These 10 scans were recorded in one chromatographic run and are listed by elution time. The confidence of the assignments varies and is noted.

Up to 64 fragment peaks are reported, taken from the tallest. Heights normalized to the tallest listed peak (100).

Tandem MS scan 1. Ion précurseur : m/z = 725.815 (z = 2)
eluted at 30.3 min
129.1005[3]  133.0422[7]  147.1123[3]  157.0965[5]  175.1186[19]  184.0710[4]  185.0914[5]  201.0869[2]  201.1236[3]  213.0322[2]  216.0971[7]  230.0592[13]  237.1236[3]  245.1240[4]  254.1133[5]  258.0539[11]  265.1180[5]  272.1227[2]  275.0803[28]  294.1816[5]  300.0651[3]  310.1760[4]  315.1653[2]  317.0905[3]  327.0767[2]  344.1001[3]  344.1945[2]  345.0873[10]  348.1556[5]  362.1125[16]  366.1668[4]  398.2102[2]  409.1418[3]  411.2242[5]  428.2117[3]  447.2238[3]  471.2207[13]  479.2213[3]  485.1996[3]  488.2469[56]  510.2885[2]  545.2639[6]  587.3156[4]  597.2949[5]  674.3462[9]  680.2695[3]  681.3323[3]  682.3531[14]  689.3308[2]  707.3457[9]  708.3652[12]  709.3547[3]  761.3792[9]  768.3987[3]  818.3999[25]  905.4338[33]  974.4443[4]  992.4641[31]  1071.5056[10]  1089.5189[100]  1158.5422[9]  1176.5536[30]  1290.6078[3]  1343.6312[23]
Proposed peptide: none found

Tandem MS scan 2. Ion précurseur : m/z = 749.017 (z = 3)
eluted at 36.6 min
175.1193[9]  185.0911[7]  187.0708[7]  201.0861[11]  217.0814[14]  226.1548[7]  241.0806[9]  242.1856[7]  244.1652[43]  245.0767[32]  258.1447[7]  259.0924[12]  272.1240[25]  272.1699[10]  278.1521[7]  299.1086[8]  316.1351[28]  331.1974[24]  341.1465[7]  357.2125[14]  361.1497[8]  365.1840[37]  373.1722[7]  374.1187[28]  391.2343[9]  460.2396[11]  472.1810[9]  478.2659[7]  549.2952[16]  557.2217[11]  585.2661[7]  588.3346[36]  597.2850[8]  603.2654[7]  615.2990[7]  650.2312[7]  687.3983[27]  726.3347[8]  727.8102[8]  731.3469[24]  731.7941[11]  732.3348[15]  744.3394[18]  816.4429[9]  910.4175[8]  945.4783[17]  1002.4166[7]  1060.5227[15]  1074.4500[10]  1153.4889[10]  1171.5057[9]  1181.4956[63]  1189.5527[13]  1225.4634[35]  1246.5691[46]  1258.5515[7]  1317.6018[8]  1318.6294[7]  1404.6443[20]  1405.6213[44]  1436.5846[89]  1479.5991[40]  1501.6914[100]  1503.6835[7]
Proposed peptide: LKDEEEP[+15.9949]AAGEDEEVKESPK
Match probability: 65%
Ion assignments:
mz,ion
1501.6914,y14
1246.5691,y11
244.1652,y2
588.3346,y5
374.1187,DEE internal
687.3983,y6
331.1974,y3
744.3394,b6
945.4783,y8
1060.5227,y9
357.2125,b3
1189.5527,y10
460.2396,y4
557.2217,P[+15.9949]AAGED internal
816.4429,y7
910.4175,b8-H2O
1317.6018,y12
597.2850,b5-H2O
726.3347,b6-H2O
242.1856,b2
226.1548,y2-H2O
615.2990,b5
1002.4166,y18^2
373.1722,KDE internal

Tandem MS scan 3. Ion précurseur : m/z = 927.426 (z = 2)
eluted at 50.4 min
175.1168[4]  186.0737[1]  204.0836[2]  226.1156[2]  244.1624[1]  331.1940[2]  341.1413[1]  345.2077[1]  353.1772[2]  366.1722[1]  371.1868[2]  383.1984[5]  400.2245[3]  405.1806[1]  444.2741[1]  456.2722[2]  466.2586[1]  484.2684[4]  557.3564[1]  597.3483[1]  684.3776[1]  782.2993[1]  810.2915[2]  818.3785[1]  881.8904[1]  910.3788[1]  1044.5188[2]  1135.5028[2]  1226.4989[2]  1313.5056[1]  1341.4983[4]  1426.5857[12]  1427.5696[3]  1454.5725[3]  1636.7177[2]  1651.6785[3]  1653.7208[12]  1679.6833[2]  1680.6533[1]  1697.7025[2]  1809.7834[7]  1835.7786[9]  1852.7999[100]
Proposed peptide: unknown

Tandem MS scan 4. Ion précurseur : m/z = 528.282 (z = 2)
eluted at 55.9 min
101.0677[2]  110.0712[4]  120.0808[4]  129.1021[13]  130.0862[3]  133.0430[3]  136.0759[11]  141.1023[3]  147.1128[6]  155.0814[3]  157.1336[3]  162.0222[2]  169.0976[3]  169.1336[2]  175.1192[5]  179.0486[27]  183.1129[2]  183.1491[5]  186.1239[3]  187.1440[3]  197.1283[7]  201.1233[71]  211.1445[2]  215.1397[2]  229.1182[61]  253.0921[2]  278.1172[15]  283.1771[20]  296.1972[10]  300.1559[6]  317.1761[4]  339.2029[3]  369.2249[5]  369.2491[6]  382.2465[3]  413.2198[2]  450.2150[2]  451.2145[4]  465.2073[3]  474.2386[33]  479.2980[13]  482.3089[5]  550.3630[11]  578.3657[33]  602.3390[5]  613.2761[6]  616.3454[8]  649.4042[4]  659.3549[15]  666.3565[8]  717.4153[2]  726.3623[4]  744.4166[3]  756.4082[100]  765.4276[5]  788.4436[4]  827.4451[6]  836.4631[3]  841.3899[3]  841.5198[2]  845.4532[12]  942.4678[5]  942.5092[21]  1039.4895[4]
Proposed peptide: DLAPGKPVVC[+57.0215]
Match probability: 99%
Ion assignments:
mz,ion
756.4082,y7
201.1233,a2
229.1182,b2
474.2386,y4
578.3657,PGKPVV internal
179.0486,y1
283.1771,PGK internal
659.3549,y6
278.1172,y2
479.2980,PGKPV internal
296.1972,PVV internal
197.1283,PV internal
827.4451,y8
300.1559,b3
602.3390,y5
133.0430,imm. C(cam)
141.1023,AP-CO internal
155.0814,PG internal
186.1239,GK internal
339.2029,LAPG internal
169.0976,AP internal
382.2465,GKPV internal
169.1336,PV-CO internal

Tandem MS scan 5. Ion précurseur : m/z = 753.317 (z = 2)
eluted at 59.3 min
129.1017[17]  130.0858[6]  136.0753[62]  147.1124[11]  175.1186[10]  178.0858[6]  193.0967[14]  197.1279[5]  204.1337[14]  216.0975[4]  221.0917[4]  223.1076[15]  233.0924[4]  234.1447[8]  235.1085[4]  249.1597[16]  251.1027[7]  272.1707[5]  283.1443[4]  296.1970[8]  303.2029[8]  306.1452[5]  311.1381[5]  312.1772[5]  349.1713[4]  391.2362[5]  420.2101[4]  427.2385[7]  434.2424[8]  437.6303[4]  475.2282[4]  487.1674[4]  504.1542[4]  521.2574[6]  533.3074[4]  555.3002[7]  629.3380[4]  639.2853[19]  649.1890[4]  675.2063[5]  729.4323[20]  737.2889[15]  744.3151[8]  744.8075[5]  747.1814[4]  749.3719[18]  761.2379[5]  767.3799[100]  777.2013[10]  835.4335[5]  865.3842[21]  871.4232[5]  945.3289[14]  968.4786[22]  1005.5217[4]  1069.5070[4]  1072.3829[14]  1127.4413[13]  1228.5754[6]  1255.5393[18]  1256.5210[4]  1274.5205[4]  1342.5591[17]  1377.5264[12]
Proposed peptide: YSGGGSDDPVVMVGK plus a calcium ion in place of two protons (+37.947 Da), site not determined
Match probability: 90%
Ion assignments:
mz,ion
136.0753,imm. Y
865.3842,y8-NH3
729.4323,y7
1255.5393,y13
129.1017,y1-H2O
1342.5591,y14
223.1076,a2
1072.3829,b11
204.1337,y2
147.1124,y1
777.2013,b8
434.2424,y4
296.1970,PVV internal
303.2029,y3
744.3151,prec-H2O^2
427.2385,PVVM internal
251.1027,b2
130.0858,y1-NH3
744.8075,prec-NH3^2
233.0924,b2-H2O
533.3074,y5

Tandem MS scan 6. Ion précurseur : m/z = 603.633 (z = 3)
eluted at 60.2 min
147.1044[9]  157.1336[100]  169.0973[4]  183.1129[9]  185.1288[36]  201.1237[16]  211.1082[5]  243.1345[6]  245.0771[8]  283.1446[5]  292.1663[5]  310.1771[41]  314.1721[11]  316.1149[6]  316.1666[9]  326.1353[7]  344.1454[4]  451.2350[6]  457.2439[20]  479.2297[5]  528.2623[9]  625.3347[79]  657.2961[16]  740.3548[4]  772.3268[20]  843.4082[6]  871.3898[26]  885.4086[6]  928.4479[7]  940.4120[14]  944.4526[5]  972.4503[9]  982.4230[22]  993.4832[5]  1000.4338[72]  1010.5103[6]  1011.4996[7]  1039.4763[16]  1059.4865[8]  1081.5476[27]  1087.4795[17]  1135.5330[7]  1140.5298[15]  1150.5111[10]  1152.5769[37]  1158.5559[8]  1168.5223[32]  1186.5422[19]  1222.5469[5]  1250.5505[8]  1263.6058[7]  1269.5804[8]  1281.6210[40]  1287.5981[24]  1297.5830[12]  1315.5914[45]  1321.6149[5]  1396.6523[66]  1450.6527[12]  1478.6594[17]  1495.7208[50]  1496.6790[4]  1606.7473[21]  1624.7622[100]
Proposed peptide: AIEVDEAANRDPAFYK
Match probability: 99%
Ion assignments:
mz,ion
157.1336,a2
1624.7622,y14
625.3347,y5
1396.6523,y12
1495.7208,y13
310.1771,y2
1281.6210,b12
1152.5769,y10
185.1288,b2
1081.5476,y9
1606.7473,y14-H2O
457.2439,y3
314.1721,b3
528.2623,b5
316.1666,PAF internal
245.0771,DE internal
326.1353,EVD-H2O internal
1263.6058,b12-H2O
1010.5103,y8
243.1345,IE internal
316.1149,DEA internal
292.1663,y2-H2O
479.2297,PAFY internal
993.4832,y8-NH3
169.0973,PA internal
344.1454,EVD internal
740.3548,y6

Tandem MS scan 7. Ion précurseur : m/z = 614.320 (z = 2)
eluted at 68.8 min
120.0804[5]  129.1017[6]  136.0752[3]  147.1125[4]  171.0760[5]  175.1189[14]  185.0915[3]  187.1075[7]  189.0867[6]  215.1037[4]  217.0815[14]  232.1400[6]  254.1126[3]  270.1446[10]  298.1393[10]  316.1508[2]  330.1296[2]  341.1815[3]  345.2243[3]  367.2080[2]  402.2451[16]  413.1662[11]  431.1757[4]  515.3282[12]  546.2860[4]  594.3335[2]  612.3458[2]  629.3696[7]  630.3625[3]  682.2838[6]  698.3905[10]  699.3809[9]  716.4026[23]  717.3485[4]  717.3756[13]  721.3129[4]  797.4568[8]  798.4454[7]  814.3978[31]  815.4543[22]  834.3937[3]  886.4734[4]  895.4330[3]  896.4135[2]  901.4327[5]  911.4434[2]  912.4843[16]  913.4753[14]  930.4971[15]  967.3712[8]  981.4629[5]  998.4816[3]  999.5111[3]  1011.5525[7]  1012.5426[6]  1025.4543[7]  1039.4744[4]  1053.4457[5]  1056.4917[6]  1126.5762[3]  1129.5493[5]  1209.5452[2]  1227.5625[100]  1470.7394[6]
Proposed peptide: TDVD[-18.0106]VSNLGIGR
Match probability: 35%
Other possibilities: TDVDVS[-18.0106]NLGIGR (20%)
Ion assignments under the best match:
mz,ion
716.4026,y7
402.2451,y4
912.4843,y9
175.1189,y1
217.0815,b2
515.3282,y5
413.1662,b4
298.1393,b3-H2O
698.3905,y7-H2O
699.3809,y7-NH3
797.4568,y8-H2O
798.4454,y8-NH3
1011.5525,y10
629.3696,y6
232.1400,y2
189.0867,a2
1126.5762,y11
345.2243,y3
612.3458,y6-NH3
316.1508,b3

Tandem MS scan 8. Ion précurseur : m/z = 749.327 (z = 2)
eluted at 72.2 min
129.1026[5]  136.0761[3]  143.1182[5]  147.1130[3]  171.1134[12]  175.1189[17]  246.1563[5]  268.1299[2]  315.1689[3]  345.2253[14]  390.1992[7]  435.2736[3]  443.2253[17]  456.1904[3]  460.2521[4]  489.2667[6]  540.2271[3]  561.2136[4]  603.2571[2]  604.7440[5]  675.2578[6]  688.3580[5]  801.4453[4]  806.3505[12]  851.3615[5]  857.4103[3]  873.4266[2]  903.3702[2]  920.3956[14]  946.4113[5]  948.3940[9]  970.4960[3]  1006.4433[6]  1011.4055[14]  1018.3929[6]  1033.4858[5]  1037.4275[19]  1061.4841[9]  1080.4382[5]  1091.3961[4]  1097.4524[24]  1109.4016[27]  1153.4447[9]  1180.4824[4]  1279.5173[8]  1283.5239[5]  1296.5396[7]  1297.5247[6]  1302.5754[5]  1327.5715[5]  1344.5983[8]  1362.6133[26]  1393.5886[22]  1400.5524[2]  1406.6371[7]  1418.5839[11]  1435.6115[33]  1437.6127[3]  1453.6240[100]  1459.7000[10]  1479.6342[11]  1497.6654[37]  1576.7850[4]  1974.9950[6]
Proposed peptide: LTGEWGPVC[+57.0215]DVAR, carrying a calcium ion in place of two protons (+37.947 Da) at an undetermined site
Match probability: 40%
Ion assignments:
mz,ion
175.1189,y1
443.2253,y4-NH3
345.2253,y3
246.1563,y2
1283.5239,y11
604.7440,y10-H2O^2
460.2521,y4
873.4266,y8
603.2571,y5-NH3

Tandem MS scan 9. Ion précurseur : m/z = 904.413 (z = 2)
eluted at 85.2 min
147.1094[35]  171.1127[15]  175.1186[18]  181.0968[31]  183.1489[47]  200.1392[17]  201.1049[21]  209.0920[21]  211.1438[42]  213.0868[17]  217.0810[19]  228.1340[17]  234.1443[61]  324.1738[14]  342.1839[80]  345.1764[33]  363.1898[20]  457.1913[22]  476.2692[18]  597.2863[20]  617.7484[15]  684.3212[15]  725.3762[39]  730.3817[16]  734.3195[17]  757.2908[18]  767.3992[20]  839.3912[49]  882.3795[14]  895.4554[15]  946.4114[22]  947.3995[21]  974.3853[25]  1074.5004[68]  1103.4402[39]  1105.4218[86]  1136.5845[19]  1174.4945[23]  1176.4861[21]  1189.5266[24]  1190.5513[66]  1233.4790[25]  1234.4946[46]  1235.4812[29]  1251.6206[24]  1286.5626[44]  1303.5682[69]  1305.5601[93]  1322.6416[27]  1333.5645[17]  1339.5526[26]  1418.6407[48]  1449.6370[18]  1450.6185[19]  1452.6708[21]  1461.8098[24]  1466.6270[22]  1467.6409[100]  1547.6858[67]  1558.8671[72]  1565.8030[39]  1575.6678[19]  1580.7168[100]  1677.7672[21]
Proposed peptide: MPLYNDYADQVLESK and a sodium ion in place of a proton (+21.982 Da), position not fixed by the fragments
Match probability: 90%
Ion assignments:
mz,ion
1105.4218,b9
342.1839,b3
1303.5682,y11
1074.5004,y9
234.1443,y2
1286.5626,y11-NH3
345.1764,y3-H2O
1233.4790,b10
1189.5266,y10
1466.6270,y12
201.1049,a2
363.1898,y3
476.2692,y4
734.3195,b6
324.1738,b3-H2O

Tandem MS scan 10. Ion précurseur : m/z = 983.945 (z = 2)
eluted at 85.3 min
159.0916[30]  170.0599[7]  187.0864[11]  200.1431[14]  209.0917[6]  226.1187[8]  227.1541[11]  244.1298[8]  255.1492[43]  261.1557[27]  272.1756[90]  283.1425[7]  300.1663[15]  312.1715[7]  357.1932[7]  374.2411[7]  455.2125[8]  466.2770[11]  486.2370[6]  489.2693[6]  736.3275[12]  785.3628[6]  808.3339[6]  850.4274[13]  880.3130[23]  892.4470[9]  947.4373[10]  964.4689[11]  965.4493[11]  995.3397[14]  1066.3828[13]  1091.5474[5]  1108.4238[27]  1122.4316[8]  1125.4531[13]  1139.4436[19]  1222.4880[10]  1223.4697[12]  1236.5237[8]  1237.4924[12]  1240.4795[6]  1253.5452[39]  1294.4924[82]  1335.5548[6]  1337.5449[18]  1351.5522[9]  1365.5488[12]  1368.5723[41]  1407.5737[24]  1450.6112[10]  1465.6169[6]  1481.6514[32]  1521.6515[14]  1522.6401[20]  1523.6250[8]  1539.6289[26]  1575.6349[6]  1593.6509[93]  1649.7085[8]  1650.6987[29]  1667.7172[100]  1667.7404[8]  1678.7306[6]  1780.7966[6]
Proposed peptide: WIGEIDC[+57.0215]ENPELDINK, carrying a sodium ion in place of a proton (+21.982 Da) at an undetermined site
Match probability: 90%
Ion assignments:
mz,ion
1667.7172,y14
1593.6509,b13
272.1756,a2
1368.5723,y11
1253.5452,y10
1481.6514,y12
159.0916,imm. W
1650.6987,y14-NH3
261.1557,y2
1337.5449,a11
300.1663,b2
850.4274,y7
1365.5488,b11
964.4689,y8
947.4373,y8-NH3
1351.5522,y11-NH3
1649.7085,y14-H2O
1236.5237,y10-NH3
244.1298,y2-NH3
374.2411,y3
357.1932,b3
1780.7966,y15
486.2370,b4
1575.6349,b13-H2O
489.2693,y4

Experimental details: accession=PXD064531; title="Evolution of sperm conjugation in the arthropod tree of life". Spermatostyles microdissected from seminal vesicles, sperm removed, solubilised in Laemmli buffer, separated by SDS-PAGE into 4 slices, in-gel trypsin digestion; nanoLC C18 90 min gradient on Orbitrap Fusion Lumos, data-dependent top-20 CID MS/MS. The sample: organism: Cuerna striata; material: spermatostyles (pooled from several males); extract: SDS-PAGE gel slice, in-gel tryptic digest; fraction: gel slice 2. Proteolytic enzyme: trypsin. Instrument: Orbitrap Fusion Lumos.